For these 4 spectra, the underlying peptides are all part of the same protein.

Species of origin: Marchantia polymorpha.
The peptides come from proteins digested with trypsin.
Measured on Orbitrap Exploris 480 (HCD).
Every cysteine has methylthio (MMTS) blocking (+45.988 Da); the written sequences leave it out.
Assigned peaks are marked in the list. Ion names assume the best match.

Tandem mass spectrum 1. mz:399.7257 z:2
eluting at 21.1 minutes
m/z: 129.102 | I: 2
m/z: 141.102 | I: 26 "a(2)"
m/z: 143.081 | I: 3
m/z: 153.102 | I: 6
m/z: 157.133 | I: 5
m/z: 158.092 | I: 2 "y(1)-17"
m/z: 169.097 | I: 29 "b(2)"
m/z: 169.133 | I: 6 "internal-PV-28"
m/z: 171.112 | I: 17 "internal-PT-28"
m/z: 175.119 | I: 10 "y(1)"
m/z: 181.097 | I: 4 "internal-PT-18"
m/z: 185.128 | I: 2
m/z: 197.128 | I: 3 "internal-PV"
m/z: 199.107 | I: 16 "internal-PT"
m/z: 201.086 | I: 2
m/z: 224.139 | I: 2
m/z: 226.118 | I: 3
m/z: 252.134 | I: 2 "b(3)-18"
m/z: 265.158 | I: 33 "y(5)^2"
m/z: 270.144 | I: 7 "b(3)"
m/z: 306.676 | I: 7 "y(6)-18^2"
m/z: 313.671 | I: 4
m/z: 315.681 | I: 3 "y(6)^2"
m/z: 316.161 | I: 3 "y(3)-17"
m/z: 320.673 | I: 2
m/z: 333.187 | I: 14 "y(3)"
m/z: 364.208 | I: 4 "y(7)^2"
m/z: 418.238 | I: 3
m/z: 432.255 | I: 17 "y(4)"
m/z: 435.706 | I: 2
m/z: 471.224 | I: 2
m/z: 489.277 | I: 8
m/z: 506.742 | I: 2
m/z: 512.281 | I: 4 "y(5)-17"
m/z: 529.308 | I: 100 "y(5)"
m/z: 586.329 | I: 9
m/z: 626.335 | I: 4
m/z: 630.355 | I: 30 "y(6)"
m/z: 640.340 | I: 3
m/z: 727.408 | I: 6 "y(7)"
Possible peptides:
1. APTPVSAR (confidence 0.99)

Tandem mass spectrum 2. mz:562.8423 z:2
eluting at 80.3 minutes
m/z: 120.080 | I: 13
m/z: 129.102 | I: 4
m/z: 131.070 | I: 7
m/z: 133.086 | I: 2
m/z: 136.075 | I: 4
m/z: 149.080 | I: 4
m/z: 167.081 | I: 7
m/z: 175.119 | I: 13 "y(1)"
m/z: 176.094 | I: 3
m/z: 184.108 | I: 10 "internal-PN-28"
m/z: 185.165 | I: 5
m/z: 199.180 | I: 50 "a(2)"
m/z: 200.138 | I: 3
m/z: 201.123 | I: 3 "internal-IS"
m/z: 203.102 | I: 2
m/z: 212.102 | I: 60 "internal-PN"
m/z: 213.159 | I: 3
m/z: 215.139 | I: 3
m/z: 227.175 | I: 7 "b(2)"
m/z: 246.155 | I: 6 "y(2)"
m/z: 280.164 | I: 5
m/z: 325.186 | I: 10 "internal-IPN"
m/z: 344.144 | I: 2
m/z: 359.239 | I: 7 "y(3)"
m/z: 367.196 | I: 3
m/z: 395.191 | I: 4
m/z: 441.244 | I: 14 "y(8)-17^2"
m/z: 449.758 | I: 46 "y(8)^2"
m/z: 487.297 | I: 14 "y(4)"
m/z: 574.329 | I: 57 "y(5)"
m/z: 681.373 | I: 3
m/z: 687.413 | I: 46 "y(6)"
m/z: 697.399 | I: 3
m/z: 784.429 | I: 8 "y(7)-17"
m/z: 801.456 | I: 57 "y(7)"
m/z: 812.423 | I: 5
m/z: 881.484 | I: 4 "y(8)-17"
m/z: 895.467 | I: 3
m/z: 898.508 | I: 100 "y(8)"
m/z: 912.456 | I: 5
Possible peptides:
1. LIPNISQLAR (confidence 0.99)

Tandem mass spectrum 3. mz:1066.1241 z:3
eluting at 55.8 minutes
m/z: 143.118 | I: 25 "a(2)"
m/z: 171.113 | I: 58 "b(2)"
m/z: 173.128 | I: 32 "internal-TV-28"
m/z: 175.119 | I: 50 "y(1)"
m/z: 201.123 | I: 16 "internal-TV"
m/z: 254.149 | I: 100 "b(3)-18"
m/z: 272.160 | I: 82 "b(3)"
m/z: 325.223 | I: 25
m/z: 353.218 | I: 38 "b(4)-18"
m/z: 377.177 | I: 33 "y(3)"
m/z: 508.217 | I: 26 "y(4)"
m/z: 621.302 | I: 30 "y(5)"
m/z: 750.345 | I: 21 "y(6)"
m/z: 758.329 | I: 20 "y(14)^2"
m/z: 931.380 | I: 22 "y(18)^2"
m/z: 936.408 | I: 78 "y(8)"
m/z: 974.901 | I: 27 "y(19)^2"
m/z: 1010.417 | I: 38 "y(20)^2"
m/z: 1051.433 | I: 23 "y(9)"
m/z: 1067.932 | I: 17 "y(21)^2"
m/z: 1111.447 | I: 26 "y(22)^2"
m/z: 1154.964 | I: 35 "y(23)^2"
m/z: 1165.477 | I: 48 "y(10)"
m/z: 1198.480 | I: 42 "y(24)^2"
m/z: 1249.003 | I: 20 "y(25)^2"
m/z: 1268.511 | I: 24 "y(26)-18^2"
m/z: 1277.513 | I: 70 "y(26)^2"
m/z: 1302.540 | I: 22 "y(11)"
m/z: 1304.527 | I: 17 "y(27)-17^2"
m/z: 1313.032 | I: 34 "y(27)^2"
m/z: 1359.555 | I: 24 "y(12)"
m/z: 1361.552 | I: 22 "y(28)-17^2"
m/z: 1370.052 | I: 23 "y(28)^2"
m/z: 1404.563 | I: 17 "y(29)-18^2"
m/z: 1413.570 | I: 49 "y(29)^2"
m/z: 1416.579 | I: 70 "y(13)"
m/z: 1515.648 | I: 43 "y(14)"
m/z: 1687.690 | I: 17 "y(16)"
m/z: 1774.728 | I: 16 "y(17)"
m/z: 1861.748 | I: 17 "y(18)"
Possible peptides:
1. VATVSNAGTSSSDASSSGDVGGHNDGEELMSDR (confidence 0.99)

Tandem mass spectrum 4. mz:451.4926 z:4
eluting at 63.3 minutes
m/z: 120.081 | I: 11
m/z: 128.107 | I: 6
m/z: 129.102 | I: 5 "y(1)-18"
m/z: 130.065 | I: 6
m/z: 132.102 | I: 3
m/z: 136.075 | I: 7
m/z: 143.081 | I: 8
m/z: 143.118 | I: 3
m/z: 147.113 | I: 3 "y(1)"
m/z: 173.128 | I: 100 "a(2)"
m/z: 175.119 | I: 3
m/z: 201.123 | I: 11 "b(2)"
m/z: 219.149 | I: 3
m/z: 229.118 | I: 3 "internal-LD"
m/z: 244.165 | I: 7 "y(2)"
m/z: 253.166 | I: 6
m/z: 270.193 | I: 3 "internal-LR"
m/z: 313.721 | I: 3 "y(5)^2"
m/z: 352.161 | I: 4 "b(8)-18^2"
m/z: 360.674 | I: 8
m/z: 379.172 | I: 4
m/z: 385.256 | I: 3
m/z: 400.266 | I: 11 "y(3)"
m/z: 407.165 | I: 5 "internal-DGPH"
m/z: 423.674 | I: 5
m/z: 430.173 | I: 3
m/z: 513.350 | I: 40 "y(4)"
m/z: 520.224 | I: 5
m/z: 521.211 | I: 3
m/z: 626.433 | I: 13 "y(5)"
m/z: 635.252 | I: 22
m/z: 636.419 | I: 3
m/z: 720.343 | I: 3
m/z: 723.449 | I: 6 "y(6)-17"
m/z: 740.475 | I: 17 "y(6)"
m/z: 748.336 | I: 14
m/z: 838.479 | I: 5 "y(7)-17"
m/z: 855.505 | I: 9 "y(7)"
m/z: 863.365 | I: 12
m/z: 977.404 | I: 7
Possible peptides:
1. SLDGPHGGNLDNLLRPK (confidence 0.99)

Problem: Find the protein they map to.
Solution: Remorin C-terminal domain-containing protein (AXG93_4332s1040, A0A176W2E2).

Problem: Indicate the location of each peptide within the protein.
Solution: SLDGPHGGNLDNLLRPK (173-189), LIPNISQLAR (480-489), VATVSNAGTSSSDASSSGDVGGHNDGEELMSDR (490-522), APTPVSAR (627-634).

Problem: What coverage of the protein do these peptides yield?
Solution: The protein has 841 residues and they cover 68 of them (8%).